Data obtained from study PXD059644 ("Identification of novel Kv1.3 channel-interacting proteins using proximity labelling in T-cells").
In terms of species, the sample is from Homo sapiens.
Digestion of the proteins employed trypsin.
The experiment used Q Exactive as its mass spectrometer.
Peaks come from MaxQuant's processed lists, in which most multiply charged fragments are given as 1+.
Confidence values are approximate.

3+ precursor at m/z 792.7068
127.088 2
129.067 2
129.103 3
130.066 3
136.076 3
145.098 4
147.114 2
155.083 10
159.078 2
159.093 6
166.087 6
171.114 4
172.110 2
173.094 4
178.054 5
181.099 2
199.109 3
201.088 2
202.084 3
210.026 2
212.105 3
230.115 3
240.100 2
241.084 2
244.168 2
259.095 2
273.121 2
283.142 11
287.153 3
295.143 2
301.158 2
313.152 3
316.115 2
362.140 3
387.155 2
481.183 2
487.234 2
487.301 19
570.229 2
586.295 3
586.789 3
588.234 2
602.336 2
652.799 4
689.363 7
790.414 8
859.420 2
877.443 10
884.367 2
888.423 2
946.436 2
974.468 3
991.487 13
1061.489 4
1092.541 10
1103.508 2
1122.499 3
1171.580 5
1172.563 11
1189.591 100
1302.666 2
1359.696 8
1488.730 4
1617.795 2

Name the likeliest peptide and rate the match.
#1 ATQWNSAEEGLPTNSTSDSRPK [secure]

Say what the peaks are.
129.103 = y(1)-H2O; 145.098 = a(2); 147.114 = y(1); 155.083 = b(2)-H2O; 159.078 = internal SA; 159.093 = immonium W; 171.114 = internal GL; 173.094 = b(2); 181.099 = internal PT-H2O; 199.109 = internal PT; 201.088 = internal AE; 202.084 = internal NS; 212.105 = internal TQ-H2O; 230.115 = internal TQ; 241.084 = internal EE-H2O; 244.168 = y(2); 259.095 = internal EE; 273.121 = internal NSA; 283.142 = b(3)-H2O; 295.143 = internal PTN-H2O; 313.152 = internal PTN; 316.115 = internal EEG; 387.155 = internal AEEG; 487.234 = b(4); 487.301 = y(4); 586.295 = y(11)-H2O++; 586.789 = y(11)-NH3++; 602.336 = y(5); 689.363 = y(6); 790.414 = y(7); 877.443 = y(8); 888.423 = y(17)++; 974.468 = y(9)-NH3; 991.487 = y(9); 1092.541 = y(10); 1171.580 = y(11)-H2O; 1172.563 = y(11)-NH3; 1189.591 = y(11); 1302.666 = y(12); 1359.696 = y(13); 1488.730 = y(14); 1617.795 = y(15)